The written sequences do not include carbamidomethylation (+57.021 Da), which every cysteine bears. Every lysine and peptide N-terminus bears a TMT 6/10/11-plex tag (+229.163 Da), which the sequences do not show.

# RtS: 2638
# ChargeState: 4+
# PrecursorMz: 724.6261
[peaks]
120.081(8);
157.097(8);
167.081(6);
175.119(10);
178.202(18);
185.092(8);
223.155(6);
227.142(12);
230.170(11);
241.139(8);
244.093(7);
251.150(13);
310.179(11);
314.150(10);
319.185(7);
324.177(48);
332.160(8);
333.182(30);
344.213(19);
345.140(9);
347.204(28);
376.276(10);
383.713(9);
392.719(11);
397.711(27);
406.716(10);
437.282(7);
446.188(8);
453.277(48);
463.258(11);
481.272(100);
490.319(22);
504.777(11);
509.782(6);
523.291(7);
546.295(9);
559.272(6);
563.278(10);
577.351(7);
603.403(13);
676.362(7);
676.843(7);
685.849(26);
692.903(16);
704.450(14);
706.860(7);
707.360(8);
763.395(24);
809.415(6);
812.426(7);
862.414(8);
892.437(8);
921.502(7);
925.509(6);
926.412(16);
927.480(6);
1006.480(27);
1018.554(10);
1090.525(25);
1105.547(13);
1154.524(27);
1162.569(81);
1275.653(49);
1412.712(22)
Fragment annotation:
| m/z | ion |
|---|---|
| 175.119 | y1 +R |
| 347.204 | y3 +TA |
| 563.278 | y5 +TD |
| 676.362 | y6 +L |
| 763.395 | y7 +S |
| 892.437 | y8 +E |
| 1006.480 | y9 +N |
| 1105.547 | y10 +V |
| 1162.569 | y11 +G |
| 1275.653 | y12 +L |
| 1412.712 | y13 +H |
| 706.860 | y13 2+ |
| 344.213 | b2 +GG |
| 481.272 | b3 +H |
| 241.139 | b3 2+ |
| 333.182 | b5 2+ +PS |
| 812.426 | b6 +F |
| 406.716 | b6 2+ |
| 925.509 | b7 +L |
| 463.258 | b7 2+ |
| 685.849 | b11 2+ |
| 324.177 | b5-H2O 2+ |
| 397.711 | b6-H2O 2+ |
| 504.777 | b8-H2O 2+ |
| 676.843 | b11-H2O 2+ |
| 453.277 | a3 |
| 157.097 | int(GV) |
| 167.081 | int(PS-H2O) |
| 185.092 | int(PS) |
| 223.155 | int(IH-CO) |
| 244.093 | int(QD) |
| 251.150 | int(IH) |
| 314.150 | int(PSF-H2O) |
| 332.160 | int(PSF) |
| 345.140 | int(TQD) |
| 446.188 | int(TTQD) |
| 546.295 | int(PSFLT) |
| 120.081 | immonium F |
| 230.170 | tag ion |
| 707.360 | y13 2+ isotope |
Leading candidate: GGHPSFLTTQDIHLGVNESLTDTAR (near certain)
Precursor mass error: +1.0 ppm | Bond coverage: 17 of 24 | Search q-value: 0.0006 | Protein's organism: Mus musculus | Measured neutral mass: 2894.475 Da | Order taken from the database: G1-G2, P4-S5, T8-D11, T21-D22, T23-A24

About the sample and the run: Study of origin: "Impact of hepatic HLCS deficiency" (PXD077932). organism=Mus musculus. The sample: run type: fraction series; material: liver; genotype: Hlcs floxed; time: 24 h fasted; tmt mix: eGFP-injected control and iCre-injected Hlcs liver knockout; fraction: 1. Proteolysis was carried out with trypsin. Peptides were fragmented with HCD and the spectra were recorded on Orbitrap Fusion Lumos.